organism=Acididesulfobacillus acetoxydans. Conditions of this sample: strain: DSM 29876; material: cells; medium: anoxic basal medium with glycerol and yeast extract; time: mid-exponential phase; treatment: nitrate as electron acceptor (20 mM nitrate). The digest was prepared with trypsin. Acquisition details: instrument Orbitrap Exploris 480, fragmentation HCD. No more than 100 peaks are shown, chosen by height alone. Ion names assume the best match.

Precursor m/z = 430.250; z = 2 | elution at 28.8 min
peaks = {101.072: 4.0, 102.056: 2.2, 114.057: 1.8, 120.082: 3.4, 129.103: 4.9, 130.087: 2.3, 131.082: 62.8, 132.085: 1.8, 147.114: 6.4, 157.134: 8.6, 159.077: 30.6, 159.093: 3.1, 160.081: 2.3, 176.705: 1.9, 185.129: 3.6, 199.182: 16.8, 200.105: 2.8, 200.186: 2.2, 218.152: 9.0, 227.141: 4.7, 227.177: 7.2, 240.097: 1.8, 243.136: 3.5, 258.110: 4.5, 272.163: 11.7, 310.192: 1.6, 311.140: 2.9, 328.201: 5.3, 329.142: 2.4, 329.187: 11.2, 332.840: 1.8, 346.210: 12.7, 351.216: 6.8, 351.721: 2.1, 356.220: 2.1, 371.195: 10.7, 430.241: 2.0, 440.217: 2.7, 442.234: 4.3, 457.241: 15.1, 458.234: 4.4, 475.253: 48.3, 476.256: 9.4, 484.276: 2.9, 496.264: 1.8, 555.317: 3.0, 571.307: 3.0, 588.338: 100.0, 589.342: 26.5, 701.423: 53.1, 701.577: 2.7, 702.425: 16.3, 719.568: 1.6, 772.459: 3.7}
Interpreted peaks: y(5) (588.338), a(2) (131.082), y(6) (701.423), y(4) (475.253), b(2) (159.077), y(5) iso1 (589.342), internal-II-CO (199.182), y(6) iso1 (702.425), y(4)-H2O (457.241), y(3) (346.210), b(3) (272.163), y(3)-NH3 (329.187), internal-IEQ (371.195), y(4) iso1 (476.256), y(2) (218.152), internal-AI-CO (157.134), internal-II (227.177), y(6)(2+) (351.216), y(1) (147.114), y(3)-H2O (328.201), y(1)-H2O (129.103), internal-EQ (258.110), internal-IEQA (442.234), imm(Q) (101.072), y(7) (772.459), internal-AI (185.129), internal-IE (243.136), y(5)-NH3 (571.307), internal-IIEQ (484.276), internal-QA (200.105), b(2) iso1 (160.081), y(1)-NH3 (130.087), imm(E) (102.056), internal-II-CO iso1 (200.186), y(6)(2+) iso1 (351.721), internal-IIE (356.220), a(2) iso1 (132.085)
Best hit: SAIIEQAK - 99%
PTMs: none | Theoretical neutral mass: 858.4811 Da | Bonds covered: 7 of 7 | Organism: Acididesulfobacillus acetoxydans | Residues whose order the peaks leave open: none